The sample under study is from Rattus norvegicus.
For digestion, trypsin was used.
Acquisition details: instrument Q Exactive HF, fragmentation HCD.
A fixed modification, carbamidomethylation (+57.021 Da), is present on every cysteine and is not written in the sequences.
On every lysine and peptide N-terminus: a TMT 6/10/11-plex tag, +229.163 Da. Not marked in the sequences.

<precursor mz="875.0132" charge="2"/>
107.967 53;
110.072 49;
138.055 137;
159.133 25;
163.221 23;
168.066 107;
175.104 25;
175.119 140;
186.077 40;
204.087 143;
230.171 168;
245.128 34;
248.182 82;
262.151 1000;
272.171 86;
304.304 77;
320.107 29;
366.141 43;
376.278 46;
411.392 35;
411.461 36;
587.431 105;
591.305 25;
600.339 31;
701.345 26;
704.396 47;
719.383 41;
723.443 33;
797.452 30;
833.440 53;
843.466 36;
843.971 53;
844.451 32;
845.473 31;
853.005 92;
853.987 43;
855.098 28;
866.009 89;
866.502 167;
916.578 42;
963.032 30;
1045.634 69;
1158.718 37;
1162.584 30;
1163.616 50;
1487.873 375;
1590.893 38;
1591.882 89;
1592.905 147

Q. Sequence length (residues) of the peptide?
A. 11 residues.

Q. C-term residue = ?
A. That is arginine (R).

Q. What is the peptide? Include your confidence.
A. KVTEELLTDSR 99%

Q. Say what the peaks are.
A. 262.151 y2; 1487.873 b9; 230.171 tag ion; 866.502 precursor-NH3 2+; 175.119 y1; 587.431 b1; 866.009 precursor-H2O 2+; 1045.634 b5; 833.440 y7; 704.396 y6; 916.578 b4; 1158.718 b6; 245.128 y2-NH3; 1162.584 y10; 591.305 y5